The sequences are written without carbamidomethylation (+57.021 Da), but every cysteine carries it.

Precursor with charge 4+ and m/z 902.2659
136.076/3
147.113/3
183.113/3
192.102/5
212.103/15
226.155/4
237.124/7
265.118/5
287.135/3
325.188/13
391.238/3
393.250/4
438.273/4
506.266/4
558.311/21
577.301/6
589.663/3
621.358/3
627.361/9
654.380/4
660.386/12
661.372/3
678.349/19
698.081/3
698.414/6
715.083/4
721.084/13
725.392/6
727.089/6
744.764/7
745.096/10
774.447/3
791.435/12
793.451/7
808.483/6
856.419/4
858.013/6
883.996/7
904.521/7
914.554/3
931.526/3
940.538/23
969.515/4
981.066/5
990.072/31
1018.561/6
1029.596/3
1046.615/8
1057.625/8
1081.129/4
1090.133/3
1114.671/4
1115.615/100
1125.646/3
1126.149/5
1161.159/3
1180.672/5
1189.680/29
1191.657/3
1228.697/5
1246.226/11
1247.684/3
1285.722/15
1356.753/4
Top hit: YTPKEQLKKHTILADIVISAAGIPNLITADMIK 0.99
PTMs: none
Theoretical neutral mass: 3605.0266 Da
Precursor error: +2.2 ppm
Cleavages seen: 19 of 32
Protein: Bifunctional methylenetetrahydrofolate dehydrogenase/cyclohydrolase, mitochondrial (MTHFD2, P13995)
Protein's organism: Homo sapiens
Neutral mass: 3605.034 Da
Residues whose order the peaks leave open: Y1-T2, P3-H10, T11-D15, M31-I32
Annotation: 147.113 y_1, 391.238 y_3, 506.266 y_4, 577.301 y_5, 678.349 y_6, 791.435 y_7, 904.521 y_8, 1018.561 y_9, 1115.615 y_10, 558.311 y_10(2+), 1228.697 y_11, 1285.722 y_12, 1356.753 y_13, 265.118 b_2, 627.361 b_10(2+), 883.996 b_15(2+), 589.663 b_15(3+), 940.538 b_16(2+), 990.072 b_17(2+), 660.386 b_17(3+), 1046.615 b_18(2+), 698.081 b_18(3+), 1090.133 b_19(2+), 727.089 b_19(3+), 1125.646 b_20(2+), 1161.159 b_21(2+), 774.447 b_21(3+), 1189.680 b_22(2+), 793.451 b_22(3+), 1246.226 b_23(2+), 931.526 b_16-18(2+), 981.066 b_17-18(2+), 1081.129 b_19-18(2+), 1180.672 b_22-18(2+), 237.124 a_2, 212.103 internal PN, 226.155 internal PK, 287.135 internal SAAG, 325.188 internal IPN, 438.273 internal IPNL, 136.076 immonium Y, 698.414 b_18(3+) 13C, 1126.149 b_20(2+) 13C

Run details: Sample species: Homo sapiens. Digestion: trypsin. MS2 fragmentation method: HCD.